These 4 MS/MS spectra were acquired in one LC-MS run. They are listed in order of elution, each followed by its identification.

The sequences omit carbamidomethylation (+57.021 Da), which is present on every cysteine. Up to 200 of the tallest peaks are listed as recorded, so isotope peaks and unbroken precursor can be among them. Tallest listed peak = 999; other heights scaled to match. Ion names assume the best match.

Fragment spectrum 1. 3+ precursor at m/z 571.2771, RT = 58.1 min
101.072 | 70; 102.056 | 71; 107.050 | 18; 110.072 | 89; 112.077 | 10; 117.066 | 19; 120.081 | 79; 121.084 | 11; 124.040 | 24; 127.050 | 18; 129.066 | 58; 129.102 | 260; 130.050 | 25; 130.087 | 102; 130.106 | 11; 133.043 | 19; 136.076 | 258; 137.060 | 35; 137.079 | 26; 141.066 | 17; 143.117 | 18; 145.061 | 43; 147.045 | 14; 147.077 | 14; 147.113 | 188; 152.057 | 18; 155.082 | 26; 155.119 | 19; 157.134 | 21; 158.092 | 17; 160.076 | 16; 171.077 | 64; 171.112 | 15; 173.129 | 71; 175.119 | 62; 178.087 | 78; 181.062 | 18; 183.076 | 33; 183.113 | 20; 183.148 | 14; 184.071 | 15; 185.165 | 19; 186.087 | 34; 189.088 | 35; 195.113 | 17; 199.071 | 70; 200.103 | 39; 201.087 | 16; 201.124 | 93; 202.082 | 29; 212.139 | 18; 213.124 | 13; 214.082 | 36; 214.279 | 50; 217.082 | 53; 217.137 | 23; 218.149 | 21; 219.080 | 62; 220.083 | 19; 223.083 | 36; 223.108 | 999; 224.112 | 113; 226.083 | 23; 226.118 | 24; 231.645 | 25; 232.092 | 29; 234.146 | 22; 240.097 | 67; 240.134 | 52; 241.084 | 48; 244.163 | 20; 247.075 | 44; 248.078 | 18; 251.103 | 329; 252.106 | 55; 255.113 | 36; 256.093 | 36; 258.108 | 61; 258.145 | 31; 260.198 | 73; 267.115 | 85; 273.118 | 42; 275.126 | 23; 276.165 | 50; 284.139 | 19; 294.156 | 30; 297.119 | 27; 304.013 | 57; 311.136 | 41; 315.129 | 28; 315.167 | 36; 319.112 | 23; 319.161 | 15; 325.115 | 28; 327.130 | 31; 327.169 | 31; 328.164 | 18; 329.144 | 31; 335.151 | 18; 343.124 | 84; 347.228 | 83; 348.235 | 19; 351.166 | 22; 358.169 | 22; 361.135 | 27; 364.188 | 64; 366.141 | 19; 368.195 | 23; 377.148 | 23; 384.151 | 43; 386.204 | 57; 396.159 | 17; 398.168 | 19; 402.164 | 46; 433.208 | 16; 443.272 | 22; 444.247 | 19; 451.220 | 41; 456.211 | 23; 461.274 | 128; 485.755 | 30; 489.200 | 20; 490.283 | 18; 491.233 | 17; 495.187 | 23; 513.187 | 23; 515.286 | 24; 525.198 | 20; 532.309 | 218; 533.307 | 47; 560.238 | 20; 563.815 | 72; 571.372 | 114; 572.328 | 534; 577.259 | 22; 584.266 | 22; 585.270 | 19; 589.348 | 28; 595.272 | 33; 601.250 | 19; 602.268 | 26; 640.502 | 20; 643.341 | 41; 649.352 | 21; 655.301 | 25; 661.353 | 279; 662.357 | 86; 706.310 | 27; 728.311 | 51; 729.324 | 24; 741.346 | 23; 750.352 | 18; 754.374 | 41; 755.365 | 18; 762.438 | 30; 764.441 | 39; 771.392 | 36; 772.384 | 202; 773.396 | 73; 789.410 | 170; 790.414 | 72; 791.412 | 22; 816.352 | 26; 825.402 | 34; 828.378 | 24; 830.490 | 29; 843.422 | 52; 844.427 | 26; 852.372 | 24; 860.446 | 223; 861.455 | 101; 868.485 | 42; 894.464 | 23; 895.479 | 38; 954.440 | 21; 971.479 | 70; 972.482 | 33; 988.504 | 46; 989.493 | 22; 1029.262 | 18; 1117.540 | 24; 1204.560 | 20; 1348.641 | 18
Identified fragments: {"147.11": "y1 +K", "260.20": "y2 +L", "347.23": "y3 +S", "461.27": "y4 +N", "532.31": "y5 +A", "661.35": "y6 +E", "789.41": "y7 +Q", "860.45": "y8 +A", "988.50": "y9 +Q", "1117.54": "y10 +E", "1348.64": "y13 +SGS", "251.10": "b2 +SY", "364.19": "b3 +L", "451.22": "b4 +S", "595.27": "b6 +GS", "852.37": "b8 +EQ", "129.10": "y1-H2O", "130.09": "y1-NH3", "444.25": "y4-NH3", "515.29": "y5-NH3", "258.15": "y5-NH3^2", "643.34": "y6-H2O", "771.39": "y7-H2O", "772.38": "y7-NH3", "386.20": "y7-H2O^2", "843.42": "y8-NH3", "971.48": "y9-NH3", "485.76": "y9-H2O^2", "433.21": "b4-H2O", "577.26": "b6-H2O", "706.31": "b7-H2O", "223.11": "a2", "117.07": "internal SG-CO", "127.05": "internal SG-H2O", "145.06": "internal SG", "158.09": "internal AN-CO", "173.13": "internal LS-CO", "183.08": "internal EA-H2O", "183.11": "internal LS-H2O", "184.07": "internal NS-H2O", "186.09": "internal AN", "189.09": "internal SE-CO", "199.07": "internal SE-H2O", "200.10": "internal QA", "201.09": "internal EA", "201.12": "internal LS", "202.08": "internal NS", "214.08": "internal SGS-H2O", "217.08": "internal SE", "232.09": "internal SGS", "240.10": "internal EQ-H2O", "258.11": "internal EQ", "273.12": "internal ANS", "297.12": "internal EAN-H2O", "311.14": "internal EQA-H2O", "315.13": "internal EAN", "315.17": "internal NSL", "328.16": "internal QAQ", "329.14": "internal EQA", "361.14": "internal SGSE", "402.16": "internal GSEQ", "101.07": "imm. Q", "102.06": "imm. E", "136.08": "imm. Y", "130.11": "y1-H2O isotope", "137.08": "imm. Y isotope", "224.11": "a2 isotope", "252.11": "b2 isotope", "348.24": "y3 isotope", "662.36": "y6 isotope", "790.41": "y7 isotope", "791.41": "y7 2nd isotope", "844.43": "y8-NH3 isotope", "861.46": "y8 isotope", "972.48": "y9-NH3 isotope"}
Possible identities:
1) SYLSGSEQAQEANSLK - firm, 99%
Share of listed intensity explained: 61%

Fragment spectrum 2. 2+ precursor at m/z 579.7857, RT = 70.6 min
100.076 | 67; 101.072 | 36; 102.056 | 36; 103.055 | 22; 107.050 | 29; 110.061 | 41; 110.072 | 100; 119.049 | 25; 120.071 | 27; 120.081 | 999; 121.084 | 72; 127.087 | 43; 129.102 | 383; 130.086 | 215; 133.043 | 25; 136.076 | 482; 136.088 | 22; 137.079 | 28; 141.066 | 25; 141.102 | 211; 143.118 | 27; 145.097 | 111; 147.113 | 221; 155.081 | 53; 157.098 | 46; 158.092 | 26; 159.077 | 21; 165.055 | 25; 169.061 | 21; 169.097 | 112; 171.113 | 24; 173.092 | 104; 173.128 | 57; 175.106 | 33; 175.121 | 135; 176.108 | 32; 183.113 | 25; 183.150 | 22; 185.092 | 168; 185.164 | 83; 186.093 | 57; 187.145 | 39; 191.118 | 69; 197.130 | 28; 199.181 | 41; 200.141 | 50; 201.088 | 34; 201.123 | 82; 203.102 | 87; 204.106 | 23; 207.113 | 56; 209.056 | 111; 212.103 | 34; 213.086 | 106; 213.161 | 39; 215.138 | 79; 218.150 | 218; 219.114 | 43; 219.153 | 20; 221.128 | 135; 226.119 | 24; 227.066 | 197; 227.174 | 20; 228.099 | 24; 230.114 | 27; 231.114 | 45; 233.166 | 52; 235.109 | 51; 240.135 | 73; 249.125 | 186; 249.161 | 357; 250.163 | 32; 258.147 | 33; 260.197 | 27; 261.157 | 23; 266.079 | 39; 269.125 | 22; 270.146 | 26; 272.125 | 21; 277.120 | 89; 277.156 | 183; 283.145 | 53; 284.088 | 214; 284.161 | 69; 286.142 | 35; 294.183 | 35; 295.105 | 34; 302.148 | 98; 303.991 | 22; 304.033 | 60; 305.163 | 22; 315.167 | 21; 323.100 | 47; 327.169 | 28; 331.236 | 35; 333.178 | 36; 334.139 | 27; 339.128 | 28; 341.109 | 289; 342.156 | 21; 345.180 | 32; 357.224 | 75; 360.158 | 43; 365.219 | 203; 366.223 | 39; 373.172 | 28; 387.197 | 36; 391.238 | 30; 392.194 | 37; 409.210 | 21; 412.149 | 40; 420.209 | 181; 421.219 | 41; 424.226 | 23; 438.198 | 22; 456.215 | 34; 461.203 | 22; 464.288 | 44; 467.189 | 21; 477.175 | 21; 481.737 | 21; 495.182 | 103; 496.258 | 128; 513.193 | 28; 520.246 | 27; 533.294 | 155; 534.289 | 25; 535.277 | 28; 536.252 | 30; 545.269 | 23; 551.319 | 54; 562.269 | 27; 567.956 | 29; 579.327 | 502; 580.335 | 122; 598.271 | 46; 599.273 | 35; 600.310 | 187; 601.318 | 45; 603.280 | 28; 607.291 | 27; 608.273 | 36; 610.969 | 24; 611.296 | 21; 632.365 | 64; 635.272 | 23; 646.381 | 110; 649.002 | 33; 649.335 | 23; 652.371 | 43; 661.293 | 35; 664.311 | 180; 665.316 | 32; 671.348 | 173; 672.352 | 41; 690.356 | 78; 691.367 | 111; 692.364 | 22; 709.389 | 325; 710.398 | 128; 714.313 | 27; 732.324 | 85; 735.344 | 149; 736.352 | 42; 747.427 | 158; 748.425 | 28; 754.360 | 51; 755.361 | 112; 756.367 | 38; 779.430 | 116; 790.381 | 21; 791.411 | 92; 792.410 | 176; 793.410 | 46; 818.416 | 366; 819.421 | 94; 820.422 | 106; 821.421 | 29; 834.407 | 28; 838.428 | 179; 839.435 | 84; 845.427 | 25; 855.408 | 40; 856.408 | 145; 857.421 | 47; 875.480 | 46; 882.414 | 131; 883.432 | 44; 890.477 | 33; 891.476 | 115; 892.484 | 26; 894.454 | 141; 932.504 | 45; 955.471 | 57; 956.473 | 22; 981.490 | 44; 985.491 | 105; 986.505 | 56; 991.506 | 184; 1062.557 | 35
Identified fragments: {"175.12": "y1 +R", "421.22": "y3 +M(ox)V", "536.25": "y4 +D", "607.29": "y5 +A", "664.31": "y6 +G", "735.34": "y7 +A", "882.41": "y8 +F", "277.16": "b2 +LY", "424.23": "b3 +F", "158.09": "y1-NH3", "357.22": "y3-CH4SO", "600.31": "y6-CH4SO", "671.35": "y7-CH4SO", "818.42": "y8-CH4SO", "249.16": "a2", "120.08": "imm. F", "136.08": "imm. Y", "121.08": "imm. F isotope", "137.08": "imm. Y isotope", "250.16": "a2 isotope", "601.32": "y6-CH4SO isotope", "665.32": "y6 isotope", "672.35": "y7-CH4SO isotope", "736.35": "y7 isotope", "819.42": "y8-CH4SO isotope"}
Possible identities:
1) LYFAGADM(ox)VR - firm, 99%
Share of listed intensity explained: 25%
Organism: Helicobacter cinaedi
Likely co-fragmented peptide: ATFEGTSVFAK (2+, m/z 579.30): y1 147.11, b2 173.09, y2 218.15, y3 365.22, y4 464.29, y5 551.32, y6 652.37, y7 709.39, y8 838.43

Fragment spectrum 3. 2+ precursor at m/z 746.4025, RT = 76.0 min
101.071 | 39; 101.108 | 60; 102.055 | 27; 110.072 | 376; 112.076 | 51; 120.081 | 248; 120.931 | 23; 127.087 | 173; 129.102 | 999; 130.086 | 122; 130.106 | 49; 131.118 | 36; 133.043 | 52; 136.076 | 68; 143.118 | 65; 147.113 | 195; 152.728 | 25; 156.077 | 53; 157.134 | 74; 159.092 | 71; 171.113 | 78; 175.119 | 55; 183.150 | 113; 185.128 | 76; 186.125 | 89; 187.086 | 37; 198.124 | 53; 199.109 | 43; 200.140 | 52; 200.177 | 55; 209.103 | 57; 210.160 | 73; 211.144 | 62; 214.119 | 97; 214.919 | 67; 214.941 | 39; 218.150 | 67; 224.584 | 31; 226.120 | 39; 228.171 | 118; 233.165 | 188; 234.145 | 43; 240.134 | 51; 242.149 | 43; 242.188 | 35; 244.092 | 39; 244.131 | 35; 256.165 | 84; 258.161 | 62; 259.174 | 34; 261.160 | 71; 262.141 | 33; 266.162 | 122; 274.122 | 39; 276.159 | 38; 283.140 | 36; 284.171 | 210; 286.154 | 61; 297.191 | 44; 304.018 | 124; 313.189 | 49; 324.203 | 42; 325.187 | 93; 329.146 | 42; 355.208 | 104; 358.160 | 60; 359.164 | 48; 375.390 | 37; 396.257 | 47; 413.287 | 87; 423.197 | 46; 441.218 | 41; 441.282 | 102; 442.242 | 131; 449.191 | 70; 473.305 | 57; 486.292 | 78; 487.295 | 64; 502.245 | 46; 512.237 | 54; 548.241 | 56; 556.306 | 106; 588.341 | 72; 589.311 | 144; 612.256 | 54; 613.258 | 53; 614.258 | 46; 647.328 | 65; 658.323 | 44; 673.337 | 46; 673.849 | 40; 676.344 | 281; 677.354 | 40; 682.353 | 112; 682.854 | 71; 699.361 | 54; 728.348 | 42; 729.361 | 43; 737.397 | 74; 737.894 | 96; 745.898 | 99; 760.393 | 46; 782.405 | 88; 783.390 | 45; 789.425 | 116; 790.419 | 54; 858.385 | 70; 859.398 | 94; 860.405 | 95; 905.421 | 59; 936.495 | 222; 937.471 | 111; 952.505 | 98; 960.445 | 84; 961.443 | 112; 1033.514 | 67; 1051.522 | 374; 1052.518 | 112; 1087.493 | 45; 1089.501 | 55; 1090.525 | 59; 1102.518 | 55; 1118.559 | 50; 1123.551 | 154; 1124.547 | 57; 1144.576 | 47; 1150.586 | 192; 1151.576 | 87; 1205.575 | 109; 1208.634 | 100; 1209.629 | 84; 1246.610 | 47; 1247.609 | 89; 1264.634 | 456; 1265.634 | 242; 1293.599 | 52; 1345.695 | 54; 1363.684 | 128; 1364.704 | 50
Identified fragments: {"147.11": "y1 +K", "284.17": "y2 +H", "355.21": "y3 +A", "442.24": "y4 +S", "589.31": "y5 +F", "676.34": "y6 +S", "789.43": "y7 +L", "936.50": "y8 +F", "1051.52": "y9 +D", "1150.59": "y10 +V", "1264.63": "y11 +N", "1363.68": "y12 +V", "682.35": "y12^2", "228.17": "b2 +KV", "441.28": "b4 +NV", "556.31": "b5 +D", "1208.63": "b11", "1345.70": "b12 +H", "129.10": "y1-H2O", "130.09": "y1-NH3", "266.16": "y2-H2O", "658.32": "y6-H2O", "1033.51": "y9-H2O", "1246.61": "y11-H2O", "1247.61": "y11-NH3", "673.85": "y12-NH3^2", "210.16": "b2-H2O", "211.14": "b2-NH3", "324.20": "b3-H2O", "325.19": "b3-NH3", "101.11": "a1", "200.18": "a2", "413.29": "a4", "737.40": "p-H2O^2", "737.89": "p-NH3^2", "186.13": "internal VN-CO", "209.10": "internal AH", "214.12": "internal VN", "233.17": "internal FL-CO", "261.16": "internal FL", "313.19": "internal VNV", "329.15": "internal NVD", "110.07": "imm. H", "120.08": "imm. F", "130.11": "y1-H2O isotope", "682.85": "y12^2 isotope", "1052.52": "y9 isotope", "1209.63": "b11 isotope", "1265.63": "y11 isotope"}
Possible identities:
1) KVNVDFLSFSAHK - firm, 99%
Share of listed intensity explained: 57%
Organism: Helicobacter cinaedi

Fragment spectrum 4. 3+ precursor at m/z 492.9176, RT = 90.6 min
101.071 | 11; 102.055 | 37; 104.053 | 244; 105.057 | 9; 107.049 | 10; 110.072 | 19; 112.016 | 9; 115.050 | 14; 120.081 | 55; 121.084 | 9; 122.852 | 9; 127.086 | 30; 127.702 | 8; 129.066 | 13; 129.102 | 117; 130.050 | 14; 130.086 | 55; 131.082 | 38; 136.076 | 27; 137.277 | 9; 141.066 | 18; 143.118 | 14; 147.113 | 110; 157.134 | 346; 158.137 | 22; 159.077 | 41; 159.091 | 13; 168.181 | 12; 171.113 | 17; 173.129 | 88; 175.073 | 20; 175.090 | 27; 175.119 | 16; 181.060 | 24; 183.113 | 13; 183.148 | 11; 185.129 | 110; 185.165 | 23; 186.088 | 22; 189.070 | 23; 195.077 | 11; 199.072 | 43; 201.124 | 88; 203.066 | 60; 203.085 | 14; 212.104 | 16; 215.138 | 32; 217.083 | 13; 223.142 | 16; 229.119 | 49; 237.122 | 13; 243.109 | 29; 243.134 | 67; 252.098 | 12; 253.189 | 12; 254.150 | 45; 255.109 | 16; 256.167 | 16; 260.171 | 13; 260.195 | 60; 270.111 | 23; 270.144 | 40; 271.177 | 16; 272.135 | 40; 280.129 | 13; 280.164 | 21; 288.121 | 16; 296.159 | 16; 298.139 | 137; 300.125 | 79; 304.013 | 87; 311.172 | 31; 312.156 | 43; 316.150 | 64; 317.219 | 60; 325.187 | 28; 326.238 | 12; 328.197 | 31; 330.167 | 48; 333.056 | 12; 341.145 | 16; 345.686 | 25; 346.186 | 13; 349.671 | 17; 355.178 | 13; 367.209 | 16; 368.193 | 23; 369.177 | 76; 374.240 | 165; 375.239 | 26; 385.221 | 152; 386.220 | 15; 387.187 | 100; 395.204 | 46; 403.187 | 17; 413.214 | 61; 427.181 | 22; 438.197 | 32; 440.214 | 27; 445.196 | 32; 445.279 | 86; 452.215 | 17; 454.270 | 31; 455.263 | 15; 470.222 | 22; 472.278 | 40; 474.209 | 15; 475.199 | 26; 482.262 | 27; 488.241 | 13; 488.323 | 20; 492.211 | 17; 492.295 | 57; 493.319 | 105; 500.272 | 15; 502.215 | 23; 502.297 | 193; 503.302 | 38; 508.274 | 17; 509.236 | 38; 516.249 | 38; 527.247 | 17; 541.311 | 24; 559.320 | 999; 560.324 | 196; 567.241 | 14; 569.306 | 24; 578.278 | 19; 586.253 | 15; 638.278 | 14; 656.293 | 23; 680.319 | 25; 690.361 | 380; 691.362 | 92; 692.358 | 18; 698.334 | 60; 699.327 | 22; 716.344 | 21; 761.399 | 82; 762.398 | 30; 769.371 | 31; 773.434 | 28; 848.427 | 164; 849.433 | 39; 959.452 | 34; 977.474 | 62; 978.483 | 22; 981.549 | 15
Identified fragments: {"147.11": "y1 +K", "260.20": "y2 +I", "317.22": "y3 +G", "374.24": "y4 +G", "445.28": "y5 +A", "223.14": "y5^2", "502.30": "y6 +G", "559.32": "y7 +G", "280.16": "y7^2", "690.36": "y8 +M", "345.69": "y8^2", "761.40": "y9 +A", "848.43": "y10 +S", "977.47": "y11 +E", "185.13": "b2 +AL", "387.19": "b4 +DS", "500.27": "b5 +L", "716.34": "b7 +ES", "129.10": "y1-H2O", "130.09": "y1-NH3", "959.45": "y11-H2O", "369.18": "b4-H2O", "482.26": "b5-H2O", "698.33": "b7-H2O", "769.37": "b8-H2O", "157.13": "a2", "472.28": "a5", "101.07": "internal GA-CO", "115.05": "internal GG", "129.07": "internal GA", "131.08": "internal SA-CO", "141.07": "internal SA-H2O", "143.12": "internal GI-CO", "159.08": "internal SA", "171.11": "internal GI", "173.13": "internal SL-CO", "175.07": "internal DS-CO", "175.09": "internal AM-CO", "183.11": "internal SL-H2O", "186.09": "internal GGA", "189.07": "internal MG", "199.07": "internal ES-H2O", "201.12": "internal SL", "203.07": "internal DS", "203.09": "internal AM", "215.14": "internal LE-CO", "217.08": "internal ES", "229.12": "internal LD", "243.11": "internal GGAG", "243.13": "internal LE", "288.12": "internal ESA", "298.14": "internal LDS-H2O", "312.16": "internal SLE-H2O", "316.15": "internal LDS", "330.17": "internal SLE", "445.20": "internal DSLE", "102.06": "imm. E", "104.05": "imm. M", "105.06": "imm. M isotope", "158.14": "a2 isotope", "346.19": "y8^2 isotope", "375.24": "y4 isotope", "503.30": "y6 isotope", "560.32": "y7 isotope", "691.36": "y8 isotope", "762.40": "y9 isotope", "849.43": "y10 isotope", "978.48": "y11 isotope"}
Possible identities:
1) ALDSLESAMGGAGGIK - firm, 99%
Share of listed intensity explained: 72%

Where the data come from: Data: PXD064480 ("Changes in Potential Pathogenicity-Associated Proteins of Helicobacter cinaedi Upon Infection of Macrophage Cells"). Taxon: Helicobacter cinaedi CCUG 18818 = ATCC BAA-847. The sample: strain: ATCC BAA-847. Peptides were generated by digestion with trypsin. Measured on Q Exactive HF.